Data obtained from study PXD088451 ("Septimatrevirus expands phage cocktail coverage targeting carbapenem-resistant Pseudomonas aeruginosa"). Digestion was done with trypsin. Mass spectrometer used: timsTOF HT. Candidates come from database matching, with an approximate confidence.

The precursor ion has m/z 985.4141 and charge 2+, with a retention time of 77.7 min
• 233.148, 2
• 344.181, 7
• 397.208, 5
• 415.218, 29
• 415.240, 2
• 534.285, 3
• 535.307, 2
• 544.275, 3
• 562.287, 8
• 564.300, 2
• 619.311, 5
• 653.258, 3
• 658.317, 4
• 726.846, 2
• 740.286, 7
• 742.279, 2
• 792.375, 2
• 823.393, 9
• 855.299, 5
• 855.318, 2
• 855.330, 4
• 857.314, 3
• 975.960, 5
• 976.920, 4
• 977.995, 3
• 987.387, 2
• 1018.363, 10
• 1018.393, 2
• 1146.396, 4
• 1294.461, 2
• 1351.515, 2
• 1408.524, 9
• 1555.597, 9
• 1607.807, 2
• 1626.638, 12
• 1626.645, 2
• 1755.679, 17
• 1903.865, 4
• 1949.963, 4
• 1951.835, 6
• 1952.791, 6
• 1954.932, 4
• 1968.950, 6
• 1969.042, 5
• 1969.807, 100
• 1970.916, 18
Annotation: y4 = 653.26 | y5 = 740.29 | y6 = 855.32 | y7 = 1018.36 | y10 = 1351.52 | y11 = 1408.52 | y12 = 1555.60 | y13 = 1626.64 | y14 = 1755.68 | b3 = 344.18 | b4 = 415.22 | b5 = 562.29 | b6 = 619.31 | b8 = 823.39 | b4-H2O = 397.21 | b5-H2O = 544.28 | b7-H2O = 658.32 | prec = 1969.81
Candidate: TLEAFGGFEYDSC[+57.0215]C[+57.0215]WK (confidence 99%)
Calculated monoisotopic mass: 1968.8022 Da; Precursor error: +5.8 ppm; Intensity explained: 69%; Backbone bonds with an ion: 10 of 15; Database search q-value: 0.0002